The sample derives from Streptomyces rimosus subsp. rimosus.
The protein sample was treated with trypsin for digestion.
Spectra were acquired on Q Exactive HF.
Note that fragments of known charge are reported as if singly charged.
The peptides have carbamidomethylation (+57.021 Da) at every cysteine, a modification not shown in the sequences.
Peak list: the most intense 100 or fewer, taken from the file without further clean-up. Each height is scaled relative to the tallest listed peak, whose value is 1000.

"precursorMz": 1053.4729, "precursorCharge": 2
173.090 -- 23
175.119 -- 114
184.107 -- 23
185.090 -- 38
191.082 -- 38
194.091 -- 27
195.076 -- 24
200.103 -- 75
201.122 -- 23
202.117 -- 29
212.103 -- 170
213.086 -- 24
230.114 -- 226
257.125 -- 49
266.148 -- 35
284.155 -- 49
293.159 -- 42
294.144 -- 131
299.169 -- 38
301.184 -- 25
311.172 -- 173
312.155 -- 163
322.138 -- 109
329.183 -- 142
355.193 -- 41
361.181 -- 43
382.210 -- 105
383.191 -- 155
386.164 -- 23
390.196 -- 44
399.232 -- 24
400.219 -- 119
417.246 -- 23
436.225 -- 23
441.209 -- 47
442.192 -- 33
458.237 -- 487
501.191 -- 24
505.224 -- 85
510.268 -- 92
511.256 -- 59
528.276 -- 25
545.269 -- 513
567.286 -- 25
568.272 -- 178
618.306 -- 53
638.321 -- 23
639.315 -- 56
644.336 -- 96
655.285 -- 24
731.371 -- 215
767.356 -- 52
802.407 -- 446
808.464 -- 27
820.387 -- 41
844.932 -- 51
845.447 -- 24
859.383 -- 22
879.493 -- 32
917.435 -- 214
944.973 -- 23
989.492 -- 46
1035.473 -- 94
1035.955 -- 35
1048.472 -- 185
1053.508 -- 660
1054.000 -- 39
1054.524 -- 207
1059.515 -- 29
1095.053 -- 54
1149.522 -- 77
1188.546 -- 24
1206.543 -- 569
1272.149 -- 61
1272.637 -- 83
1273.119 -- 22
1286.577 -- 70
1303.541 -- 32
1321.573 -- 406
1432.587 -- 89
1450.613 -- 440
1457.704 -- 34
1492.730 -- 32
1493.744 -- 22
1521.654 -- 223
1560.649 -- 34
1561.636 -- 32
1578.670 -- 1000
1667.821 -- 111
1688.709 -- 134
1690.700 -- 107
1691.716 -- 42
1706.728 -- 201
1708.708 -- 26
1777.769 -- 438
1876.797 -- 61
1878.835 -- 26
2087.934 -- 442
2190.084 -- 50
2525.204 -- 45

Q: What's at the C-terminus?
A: R = arginine.

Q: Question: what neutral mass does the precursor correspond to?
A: In daltons, 2104.931, from (m/z − 1.00728) × 2.

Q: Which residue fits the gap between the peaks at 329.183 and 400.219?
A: The gap amounts to 71.036; the matching residue is alanine (A) at residue mass 71.037.

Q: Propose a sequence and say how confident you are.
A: QTVAQGAEDGTMDASVSPGER, very strong

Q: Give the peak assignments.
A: 175.119: y1; 200.103: internal-AQ; 201.122: internal-TV; 202.117: a2; 212.103: b2-18; 213.086: b2-17; 230.114: b2; 257.125: internal-AQG; 299.169: internal-VAQ; 301.184: a3; 311.172: b3-18; 312.155: b3-17; 329.183: b3; 361.181: y3; 382.210: b4-18; 383.191: b4-17; 400.219: b4; 441.209: y4-17; 458.237: y4; 510.268: b5-18; 511.256: b5-17; 528.276: b5; 545.269: y5; 567.286: b6-18; 568.272: b6-17; 638.321: b7-18; 639.315: b7-17; 644.336: y6; 731.371: y7; 802.407: y8; 917.435: y9; 1048.472: y10; 1149.522: y11; 1206.543: y12; 1321.573: y13; 1450.613: y14; 1521.654: y15; 1560.649: y16-18; 1578.670: y16; 1688.709: y17-18; 1706.728: y17; 1777.769: y18

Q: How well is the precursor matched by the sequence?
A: The calculated m/z comes out at 1053.4738, for an error of -0.9 ppm.

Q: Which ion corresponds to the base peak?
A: m/z 1578.670 = y16; the last 16 residues (GAEDGTMDASVSPGER), charge 1+.